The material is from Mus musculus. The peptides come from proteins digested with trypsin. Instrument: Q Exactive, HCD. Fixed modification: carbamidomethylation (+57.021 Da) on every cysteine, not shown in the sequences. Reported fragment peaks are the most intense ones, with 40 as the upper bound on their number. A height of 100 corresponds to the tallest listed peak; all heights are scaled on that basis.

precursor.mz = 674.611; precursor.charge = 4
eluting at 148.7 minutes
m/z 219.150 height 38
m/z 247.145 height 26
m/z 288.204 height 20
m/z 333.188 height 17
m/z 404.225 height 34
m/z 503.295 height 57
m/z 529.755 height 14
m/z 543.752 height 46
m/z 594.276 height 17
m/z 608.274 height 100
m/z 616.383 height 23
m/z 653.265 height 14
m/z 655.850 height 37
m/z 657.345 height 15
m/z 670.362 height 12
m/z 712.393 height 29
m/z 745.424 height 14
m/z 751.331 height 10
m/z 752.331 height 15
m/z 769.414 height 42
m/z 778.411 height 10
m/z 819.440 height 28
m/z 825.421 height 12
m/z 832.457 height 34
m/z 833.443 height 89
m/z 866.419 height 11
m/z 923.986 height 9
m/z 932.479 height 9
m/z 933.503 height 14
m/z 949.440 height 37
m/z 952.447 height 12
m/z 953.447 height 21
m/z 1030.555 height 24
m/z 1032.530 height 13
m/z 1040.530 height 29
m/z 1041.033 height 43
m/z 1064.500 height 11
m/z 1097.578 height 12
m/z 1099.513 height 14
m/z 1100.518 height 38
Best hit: GLDRMEERLPILNQPTSEIVASAR, strong
Chemical formula: C114H195N35O38S
Calculated mass: 2694.4123 Da
Explained intensity: 48%
Backbone bonds with an ion: 11 of 23
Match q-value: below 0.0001
Protein: Perilipin-2 (Plin2, P43883)
Protein's organism: Mus musculus
Precursor neutral mass: 2694.415 Da
Order taken from the database: G1-I11, S22-R24
Explained peaks:
m/z 219.150 height 38 label ?
m/z 247.145 height 26 label ?
m/z 288.204 height 20 label ?
m/z 333.188 height 17 label y3
m/z 404.225 height 34 label y4
m/z 503.295 height 57 label y5
m/z 529.755 height 14 label ?
m/z 543.752 height 46 label ?
m/z 594.276 height 17 label ?
m/z 608.274 height 100 label ?
m/z 616.383 height 23 label y6
m/z 653.265 height 14 label ?
m/z 655.850 height 37 label b11^2
m/z 657.345 height 15 label ?
m/z 670.362 height 12 label p-NH3^4
m/z 712.393 height 29 label b12^2
m/z 745.424 height 14 label y7
m/z 751.331 height 10 label ?
m/z 752.331 height 15 label ?
m/z 769.414 height 42 label b13^2
m/z 778.411 height 10 label ?
m/z 819.440 height 28 label ?
m/z 825.421 height 12 label ?
m/z 832.457 height 34 label y8
m/z 833.443 height 89 label b14^2
m/z 866.419 height 11 label ?
m/z 923.986 height 9 label b16-NH3^2
m/z 932.479 height 9 label ?
m/z 933.503 height 14 label y9
m/z 949.440 height 37 label ?
m/z 952.447 height 12 label ?
m/z 953.447 height 21 label ?
m/z 1030.555 height 24 label y10
m/z 1032.530 height 13 label ?
m/z 1040.530 height 29 label b18^2
m/z 1041.033 height 43 label b18^2 isotope
m/z 1064.500 height 11 label ?
m/z 1097.578 height 12 label ?
m/z 1099.513 height 14 label ?
m/z 1100.518 height 38 label ?